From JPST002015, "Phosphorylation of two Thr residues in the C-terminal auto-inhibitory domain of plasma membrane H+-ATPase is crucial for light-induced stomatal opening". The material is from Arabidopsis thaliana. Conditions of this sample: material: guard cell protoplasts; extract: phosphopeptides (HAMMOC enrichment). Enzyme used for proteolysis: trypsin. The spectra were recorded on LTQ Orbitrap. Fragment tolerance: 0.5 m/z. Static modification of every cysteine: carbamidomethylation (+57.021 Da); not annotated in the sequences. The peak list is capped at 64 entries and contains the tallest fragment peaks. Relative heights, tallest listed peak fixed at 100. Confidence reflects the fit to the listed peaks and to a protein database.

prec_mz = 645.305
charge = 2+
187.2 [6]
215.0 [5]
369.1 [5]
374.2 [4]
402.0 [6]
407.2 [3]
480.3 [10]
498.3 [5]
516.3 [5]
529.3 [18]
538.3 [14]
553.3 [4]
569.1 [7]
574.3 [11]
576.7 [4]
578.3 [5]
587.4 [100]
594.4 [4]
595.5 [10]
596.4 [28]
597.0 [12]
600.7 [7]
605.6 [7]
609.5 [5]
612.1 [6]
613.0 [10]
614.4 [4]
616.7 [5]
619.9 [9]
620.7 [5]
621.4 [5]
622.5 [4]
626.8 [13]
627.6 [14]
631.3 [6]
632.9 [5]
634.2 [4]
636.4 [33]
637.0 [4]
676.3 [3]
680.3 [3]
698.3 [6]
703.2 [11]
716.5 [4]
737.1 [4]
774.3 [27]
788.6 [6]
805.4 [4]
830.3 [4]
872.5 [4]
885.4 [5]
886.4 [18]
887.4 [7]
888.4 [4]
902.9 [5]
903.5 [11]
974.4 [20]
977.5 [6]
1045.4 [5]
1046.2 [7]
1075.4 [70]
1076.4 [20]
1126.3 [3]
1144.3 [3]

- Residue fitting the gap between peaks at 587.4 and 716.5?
  The distance between the peaks is 129.1, which fits the residue mass of glutamate (E), 129.0.

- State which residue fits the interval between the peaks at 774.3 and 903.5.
  Between the peaks lies a gap of 129.2, matching glutamate (E), for which the residue mass is 129.0.

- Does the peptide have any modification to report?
  Yes, phosphorylation on S8.

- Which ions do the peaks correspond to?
  - b6, 587.4
- y9, 1075.4
- prec-18^2+, 636.4
- prec-98^2+, 596.4
- y6, 774.3
- y8, 974.4
- y9 isotope, 1076.4
- y9-18^2+, 529.3
- y7-17, 886.4
- y9^2+, 538.3
- y4, 574.3
- y5, 703.2
- y7, 903.5
- y7-17 isotope, 887.4
- y9-98, 977.5
- a2, 187.2
- b7-18, 698.3
- y7-18, 885.4
- b5, 516.3
- b4-18, 369.1
- b10-98, 1045.4
- b2, 215.0
- b7, 716.5
- y7-98, 805.4
- y6-98, 676.3
- y3, 407.2

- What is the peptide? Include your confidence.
  TLTAEAES(+79.97)FLK (0.99)